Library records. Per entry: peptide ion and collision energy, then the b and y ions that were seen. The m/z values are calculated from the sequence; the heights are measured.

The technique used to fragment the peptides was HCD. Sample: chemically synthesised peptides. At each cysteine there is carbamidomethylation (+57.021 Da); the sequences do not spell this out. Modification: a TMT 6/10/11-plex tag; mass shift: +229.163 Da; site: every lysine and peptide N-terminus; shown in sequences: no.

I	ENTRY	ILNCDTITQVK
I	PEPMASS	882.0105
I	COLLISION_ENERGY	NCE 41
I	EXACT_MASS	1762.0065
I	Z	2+
[343.254,999] = b1,[376.276,699] = y1,[456.338,420] = b2,[475.344,350] = y2,
[570.381,260] = b3,[603.403,170] = y3,[704.450,300] = y4,[730.412,70] = b4,
[817.534,70] = y5,[845.439,559] = b5,[946.487,250] = b6,[1033.609,40] = y7,
[1059.571,90] = b7,[1160.618,60] = b8,[1193.640,20] = y8,[1288.677,30] = b9,
[1307.683,20] = y9,[1387.745,10] = b10,[1420.767,20] = y10

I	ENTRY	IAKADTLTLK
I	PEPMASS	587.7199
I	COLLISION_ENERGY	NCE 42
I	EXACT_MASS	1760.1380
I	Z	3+
[343.254,280] = b1,[376.276,679] = y1,[386.278,80] = b3++,[414.291,250] = b2,
[421.797,70] = b4++,[479.310,999] = b5++,[489.360,240] = y2,[529.834,210] = b6++,
[586.376,140] = b7++,[590.407,300] = y3,[636.900,160] = b8++,[674.434,50] = y8++,
[693.442,50] = b9++,[703.492,120] = y4,[709.953,150] = y9++,[771.549,20] = b3,
[804.539,410] = y5,[919.566,60] = y6,[957.613,60] = b5,[990.603,100] = y7,
[1058.661,30] = b6,[1171.745,20] = b7,[1272.793,20] = b8

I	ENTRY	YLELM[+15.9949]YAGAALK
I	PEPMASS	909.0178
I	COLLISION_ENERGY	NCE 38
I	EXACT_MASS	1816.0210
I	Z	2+
[376.276,819] = y1,[393.234,849] = b1,[489.360,370] = y2,[506.318,470] = b2,
[560.397,340] = y3,[631.434,150] = y4,[635.360,999] = b3,[688.456,440] = y5,
[748.444,490] = b4,[759.493,300] = y6,[895.480,100] = b5,[922.556,240] = y7,
[1058.543,40] = b6,[1069.591,20] = y8,[1129.580,30] = b7,[1182.675,10] = y9,
[1186.602,20] = b8,[1257.639,30] = b9,[1311.718,10] = y10,[1328.676,10] = b10,
[1424.802,10] = y11,[1441.760,10] = b11

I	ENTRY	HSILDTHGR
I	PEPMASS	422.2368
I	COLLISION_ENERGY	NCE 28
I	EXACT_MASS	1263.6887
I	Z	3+
[175.119,70] = y1,[184.118,50] = b1++,[185.103,190] = y3++,[227.634,250] = b2++,
[232.140,210] = y2,[235.627,420] = y4++,[284.176,240] = b3++,[293.141,130] = y5++,
[340.718,90] = b4++,[349.683,240] = y6++,[367.229,270] = b1,[369.199,290] = y3,
[398.232,230] = b5++,[406.225,30] = y7++,[448.756,30] = b6++,[449.741,20] = y8++,
[454.261,829] = b2,[470.247,549] = y4,[567.345,609] = b3,[585.274,999] = y5,
[680.429,50] = b4,[698.358,689] = y6,[795.456,210] = b5,[811.442,20] = y7,
[896.504,30] = b6,[898.474,40] = y8

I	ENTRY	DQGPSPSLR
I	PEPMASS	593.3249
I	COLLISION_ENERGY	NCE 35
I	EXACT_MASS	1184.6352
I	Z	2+
[175.119,999] = y1,[280.164,50] = y5++,[288.203,80] = y2,[345.197,869] = b1,
[375.235,30] = y3,[472.288,170] = y4,[473.256,290] = b2,[530.277,350] = b3,
[559.320,20] = y5,[627.330,50] = b4,[656.373,150] = y6,[713.394,280] = y7,
[714.362,569] = b5,[841.453,500] = y8,[898.447,230] = b7,[1011.531,120] = b8

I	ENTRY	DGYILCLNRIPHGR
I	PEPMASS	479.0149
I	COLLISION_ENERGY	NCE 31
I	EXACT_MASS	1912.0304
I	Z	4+
[175.119,40] = y1,[232.140,20] = y2,[233.630,20] = y4++,[345.197,10] = b1,
[368.222,10] = y6++,[369.199,40] = y3,[374.870,50] = y9+++,[402.219,130] = b2,
[412.565,70] = y10+++,[425.244,110] = y7++,[466.252,140] = y4,[481.786,300] = y8++,
[561.801,999] = y9++,[565.282,739] = b3,[579.336,20] = y5,[618.343,759] = y10++,
[667.858,60] = b9++,[674.885,60] = y11++,[678.366,360] = b4,[724.400,10] = b10++,
[791.450,60] = b5

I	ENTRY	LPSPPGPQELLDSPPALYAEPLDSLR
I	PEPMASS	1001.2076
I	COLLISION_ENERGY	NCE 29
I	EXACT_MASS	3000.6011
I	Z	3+
[175.119,69] = y1,[343.254,327] = b1,[375.235,224] = y3,[490.262,34] = y4,
[527.339,551] = b3,[672.862,52] = y12++,[700.399,534] = y6,[721.388,999] = y13++,
[764.904,17] = y14++,[778.466,327] = b6,[829.441,190] = y7,[900.479,276] = y8,
[1003.577,121] = b8,[1063.542,413] = y9,[1132.620,224] = b9,[1176.626,155] = y10,
[1245.704,190] = b10,[1247.663,103] = y11,[1344.716,448] = y12,[1358.788,121] = b11,
[1441.769,620] = y13,[1473.815,207] = b12,[1528.801,190] = y14,[1560.847,396] = b13,
[1643.828,207] = y15,[1756.912,69] = y16

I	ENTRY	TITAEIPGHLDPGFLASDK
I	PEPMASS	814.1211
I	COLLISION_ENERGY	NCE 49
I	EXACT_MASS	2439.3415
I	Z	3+
[331.218,430] = b1,[376.276,320] = y1,[444.302,320] = b2,[491.303,50] = y2,
[545.350,529] = b3,[578.335,100] = y3,[616.387,509] = b4,[649.372,100] = y4,
[745.429,999] = b5,[762.456,40] = y5,[858.513,180] = b6,[909.524,10] = y6,
[955.566,20] = b7,[966.546,20] = y7,[1012.588,40] = b8,[1063.599,30] = y8

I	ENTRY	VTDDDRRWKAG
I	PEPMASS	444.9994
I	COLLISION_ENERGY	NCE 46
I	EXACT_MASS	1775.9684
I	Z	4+
[147.076,210] = y2,[329.239,999] = b1,[334.877,210] = y6+++,[373.219,130] = y7+++,
[423.761,200] = y5++,[430.286,330] = b2,[504.334,400] = y3,[545.313,699] = b3,
[660.340,569] = b4,[690.414,240] = y4,[775.367,190] = b5

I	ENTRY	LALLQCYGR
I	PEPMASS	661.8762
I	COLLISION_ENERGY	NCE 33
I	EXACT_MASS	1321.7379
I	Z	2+
[175.119,360] = y1,[232.140,90] = y2,[343.254,999] = b1,[395.204,100] = y3,
[414.291,639] = b2,[527.375,629] = b3,[555.234,130] = y4,[640.460,519] = b4,
[683.293,230] = y5,[768.518,390] = b5,[796.377,290] = y6,[909.461,290] = y7,
[928.549,210] = b6,[980.498,669] = y8,[1091.612,60] = b7,[1148.634,140] = b8

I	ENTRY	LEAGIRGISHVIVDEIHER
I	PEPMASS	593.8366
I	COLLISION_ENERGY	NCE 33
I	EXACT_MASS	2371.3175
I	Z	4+
[175.119,90] = y1,[221.114,20] = y3++,[304.162,20] = y2,[343.254,20] = b1,
[399.691,10] = y6++,[421.917,260] = b10+++,[435.274,10] = b6++,[441.220,80] = y3,
[449.225,30] = y7++,[454.940,90] = b11+++,[472.297,40] = b2,[492.635,30] = b12+++,
[505.767,30] = y8++,[520.327,50] = b8++,[554.305,100] = y4,[563.843,450] = b9++,
[564.000,40] = b14+++,[607.014,10] = b15+++,[632.372,999] = b10++,[634.350,10] = y17+++,
[681.906,220] = b11++,[683.347,150] = y5,[713.440,10] = b5,[738.448,40] = b12++,
[798.374,300] = y6,[845.496,40] = b14++,[897.442,380] = y7,[910.017,20] = b15++,
[966.559,10] = b16++,[1010.527,250] = y8,[1109.595,30] = y9,[1126.678,10] = b9

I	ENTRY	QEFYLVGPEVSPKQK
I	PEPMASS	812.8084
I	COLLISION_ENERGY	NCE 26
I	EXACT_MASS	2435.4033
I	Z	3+
[358.229,280] = b1,[376.276,180] = y1,[479.826,699] = y4++,[487.271,320] = b2,
[504.334,90] = y2,[523.342,599] = y5++,[572.876,450] = y6++,[634.340,260] = b3,
[637.398,30] = y7++,[685.924,470] = y8++,[714.435,999] = y9++,[763.969,380] = y10++,
[797.403,370] = b4,[820.511,160] = y11++,[861.592,40] = y3,[902.043,140] = y12++,
[910.487,539] = b5,[958.645,440] = y4,[967.045,60] = b13++,[975.577,150] = y13++,
[1009.556,639] = b6,[1031.075,70] = b14++,[1040.098,130] = y14++,[1045.677,310] = y5,
[1066.577,270] = b7,[1144.745,60] = y6,[1292.672,100] = b9,[1370.841,70] = y8,
[1391.741,50] = b10,[1427.862,110] = y9,[1478.773,50] = b11,[1526.931,20] = y10

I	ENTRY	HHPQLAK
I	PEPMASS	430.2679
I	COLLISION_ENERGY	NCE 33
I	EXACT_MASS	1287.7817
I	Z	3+
[252.648,120] = b2++,[365.203,310] = b4++,[367.229,659] = b1,[376.276,330] = y1,
[393.258,490] = y5++,[421.745,80] = b5++,[447.313,639] = y2,[461.787,50] = y6++,
[504.288,999] = b2,[560.397,879] = y3,[688.456,170] = y4,[785.508,120] = y5